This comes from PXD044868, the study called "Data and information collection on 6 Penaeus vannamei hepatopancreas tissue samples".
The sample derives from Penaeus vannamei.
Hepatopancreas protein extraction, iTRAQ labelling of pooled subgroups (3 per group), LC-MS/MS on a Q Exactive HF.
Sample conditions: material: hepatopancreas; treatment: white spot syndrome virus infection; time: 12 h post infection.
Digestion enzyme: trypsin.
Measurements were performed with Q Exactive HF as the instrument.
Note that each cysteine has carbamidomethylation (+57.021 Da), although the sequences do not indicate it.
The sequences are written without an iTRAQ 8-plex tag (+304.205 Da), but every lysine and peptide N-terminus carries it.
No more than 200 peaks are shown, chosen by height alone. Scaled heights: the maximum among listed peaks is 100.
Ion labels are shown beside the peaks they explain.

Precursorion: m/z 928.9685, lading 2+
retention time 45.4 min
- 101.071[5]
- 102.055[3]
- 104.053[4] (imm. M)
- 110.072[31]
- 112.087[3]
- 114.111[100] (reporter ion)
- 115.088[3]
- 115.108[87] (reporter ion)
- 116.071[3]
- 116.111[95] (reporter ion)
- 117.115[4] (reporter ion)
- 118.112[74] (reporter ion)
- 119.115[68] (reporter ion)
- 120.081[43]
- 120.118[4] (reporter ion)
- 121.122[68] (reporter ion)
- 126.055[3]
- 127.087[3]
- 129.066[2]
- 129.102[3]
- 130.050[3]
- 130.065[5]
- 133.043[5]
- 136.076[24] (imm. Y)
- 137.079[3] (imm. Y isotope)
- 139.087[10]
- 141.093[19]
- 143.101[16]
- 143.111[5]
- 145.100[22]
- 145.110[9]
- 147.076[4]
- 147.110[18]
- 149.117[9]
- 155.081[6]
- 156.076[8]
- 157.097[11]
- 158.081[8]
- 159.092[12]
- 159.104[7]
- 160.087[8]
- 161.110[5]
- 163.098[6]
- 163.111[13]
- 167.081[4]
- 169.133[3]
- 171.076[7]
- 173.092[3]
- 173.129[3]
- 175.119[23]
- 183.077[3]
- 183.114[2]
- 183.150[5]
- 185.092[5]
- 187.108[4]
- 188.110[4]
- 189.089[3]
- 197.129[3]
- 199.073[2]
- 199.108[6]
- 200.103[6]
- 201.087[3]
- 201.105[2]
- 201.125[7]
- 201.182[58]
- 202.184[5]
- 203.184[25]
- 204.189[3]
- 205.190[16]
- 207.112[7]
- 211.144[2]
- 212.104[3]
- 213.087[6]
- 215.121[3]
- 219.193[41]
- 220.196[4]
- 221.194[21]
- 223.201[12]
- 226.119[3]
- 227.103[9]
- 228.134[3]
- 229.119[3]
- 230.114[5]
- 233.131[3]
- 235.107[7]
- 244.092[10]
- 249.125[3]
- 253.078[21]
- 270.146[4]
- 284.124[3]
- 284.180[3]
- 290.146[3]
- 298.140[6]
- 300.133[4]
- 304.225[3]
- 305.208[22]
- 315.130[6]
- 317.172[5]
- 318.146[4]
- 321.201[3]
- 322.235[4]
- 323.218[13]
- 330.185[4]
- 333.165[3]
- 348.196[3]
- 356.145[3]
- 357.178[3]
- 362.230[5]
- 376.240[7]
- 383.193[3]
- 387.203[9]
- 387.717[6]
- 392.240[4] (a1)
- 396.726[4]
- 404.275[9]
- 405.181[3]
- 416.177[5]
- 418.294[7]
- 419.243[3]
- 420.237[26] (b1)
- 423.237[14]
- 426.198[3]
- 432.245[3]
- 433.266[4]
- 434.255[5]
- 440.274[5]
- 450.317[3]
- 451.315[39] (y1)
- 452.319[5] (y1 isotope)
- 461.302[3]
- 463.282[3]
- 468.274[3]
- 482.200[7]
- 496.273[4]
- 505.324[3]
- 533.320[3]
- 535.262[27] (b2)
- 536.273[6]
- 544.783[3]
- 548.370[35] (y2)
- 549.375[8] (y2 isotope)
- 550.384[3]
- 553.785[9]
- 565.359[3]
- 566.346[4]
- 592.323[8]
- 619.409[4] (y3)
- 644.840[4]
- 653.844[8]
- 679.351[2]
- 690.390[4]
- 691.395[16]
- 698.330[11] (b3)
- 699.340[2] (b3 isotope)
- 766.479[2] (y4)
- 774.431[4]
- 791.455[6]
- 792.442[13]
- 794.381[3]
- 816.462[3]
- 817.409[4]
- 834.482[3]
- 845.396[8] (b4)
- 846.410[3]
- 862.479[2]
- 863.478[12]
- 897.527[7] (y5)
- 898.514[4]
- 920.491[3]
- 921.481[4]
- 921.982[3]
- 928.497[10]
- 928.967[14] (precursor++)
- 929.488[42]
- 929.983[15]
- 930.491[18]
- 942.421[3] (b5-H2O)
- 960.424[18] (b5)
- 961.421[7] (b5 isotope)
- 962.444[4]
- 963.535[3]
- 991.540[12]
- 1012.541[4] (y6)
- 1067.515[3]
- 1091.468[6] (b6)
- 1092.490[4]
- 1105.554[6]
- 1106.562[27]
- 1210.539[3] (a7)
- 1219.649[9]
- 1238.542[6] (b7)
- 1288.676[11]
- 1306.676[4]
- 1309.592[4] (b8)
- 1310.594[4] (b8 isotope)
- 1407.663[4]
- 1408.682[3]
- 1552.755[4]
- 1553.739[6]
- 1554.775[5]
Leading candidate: DDYFN(deam)MFAPK
Confidence in the match: very strong, 99%
Monoisotopic mass: 1855.9276 Da | Precursor error: -2.8 ppm | Cleavages seen: 9 of 9 | From protein: Putative leupaxin isoform X1 (C7M84_023725, A0A3R7QYB5) | Residues whose order the peaks leave open: none